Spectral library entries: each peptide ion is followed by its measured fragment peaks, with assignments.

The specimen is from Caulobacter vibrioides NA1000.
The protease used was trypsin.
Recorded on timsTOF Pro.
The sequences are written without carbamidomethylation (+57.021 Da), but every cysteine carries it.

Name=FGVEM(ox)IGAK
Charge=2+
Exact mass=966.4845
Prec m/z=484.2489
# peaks
222.075 : 78
244.109 : 105
261.126 : 85
270.144 : 186
274.188 : 81
275.169 : 182 "y3"
292.119 : 63
298.137 : 69
319.169 : 60
341.176 : 78
370.136 : 81
382.206 : 146 "y7^2+"
385.150 : 87
388.255 : 96 "y4"
394.178 : 93
406.161 : 69
415.185 : 63
429.180 : 97
433.210 : 77 "b4"
434.204 : 69
446.241 : 68
452.098 : 60
454.235 : 91
460.290 : 76
471.288 : 99 "y5-CH4SO"
475.184 : 131
476.763 : 79
477.223 : 97
502.296 : 72
518.239 : 61
518.266 : 108 "y5-NH3"
527.297 : 73
532.328 : 61
535.295 : 119 "y5"
536.289 : 93
546.255 : 72
561.775 : 72
582.326 : 67
586.261 : 61
588.308 : 181
600.338 : 146 "y6-CH4SO"
621.290 : 59
629.292 : 92
631.308 : 67
646.329 : 67 "y6-H2O"
647.335 : 77
648.316 : 78
650.349 : 65
664.333 : 999 "y6"
679.343 : 74
699.404 : 160 "y7-CH4SO"
700.406 : 166
717.354 : 76
722.321 : 76
738.404 : 70
756.426 : 577 "y8-CH4SO"
763.399 : 246 "y7"
765.421 : 69
773.416 : 67
804.403 : 61
816.435 : 76
820.419 : 468 "y8"
821.425 : 475 "y8 iso1"
853.400 : 76
Estimated probability: 0.99